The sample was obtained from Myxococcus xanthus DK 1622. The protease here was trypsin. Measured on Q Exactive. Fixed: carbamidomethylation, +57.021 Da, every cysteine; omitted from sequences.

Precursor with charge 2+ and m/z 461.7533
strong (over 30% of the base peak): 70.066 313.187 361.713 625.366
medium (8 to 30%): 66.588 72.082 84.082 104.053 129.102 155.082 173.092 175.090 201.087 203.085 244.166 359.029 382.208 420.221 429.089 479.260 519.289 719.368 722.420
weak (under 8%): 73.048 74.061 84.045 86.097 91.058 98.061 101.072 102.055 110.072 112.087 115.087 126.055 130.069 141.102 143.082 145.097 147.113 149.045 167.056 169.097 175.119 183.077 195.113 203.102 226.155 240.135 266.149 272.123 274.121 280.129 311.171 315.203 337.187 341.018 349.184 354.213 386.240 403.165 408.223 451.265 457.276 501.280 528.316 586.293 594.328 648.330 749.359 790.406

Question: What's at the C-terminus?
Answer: Lysine, written K.

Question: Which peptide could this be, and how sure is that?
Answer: EAPPAAAAPK, 99%

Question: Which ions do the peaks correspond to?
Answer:
m/z 70.07: Imm-P
m/z 84.05: Imm-E-H2O
m/z 84.08: Imm-K-NH3
m/z 102.06: a_1
m/z 115.09: internal-AA-CO
m/z 129.10: y_1-H2O
m/z 141.10: internal-AP-CO
m/z 143.08: internal-AA
m/z 147.11: y_1
m/z 169.10: internal-AP
m/z 173.09: a_2
m/z 183.08: b_2-H2O
m/z 195.11: internal-PP
m/z 201.09: b_2
m/z 226.16: y_2-H2O
m/z 240.14: internal-PAA
m/z 244.17: y_2
m/z 266.15: internal-APP
m/z 280.13: b_3-H2O
m/z 311.17: internal-PAAA
m/z 313.19: y_7++
m/z 315.20: y_3
m/z 337.19: internal-APPA
m/z 361.71: y_8++
m/z 382.21: internal-PAAAA
m/z 386.24: y_4
m/z 408.22: internal-PPAAA
m/z 457.28: y_5
m/z 479.26: internal-PPAAAA
m/z 528.32: y_6
m/z 625.37: y_7
m/z 722.42: y_8

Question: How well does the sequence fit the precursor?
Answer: By calculation the m/z is 461.7533, which means an error of +0.1 ppm.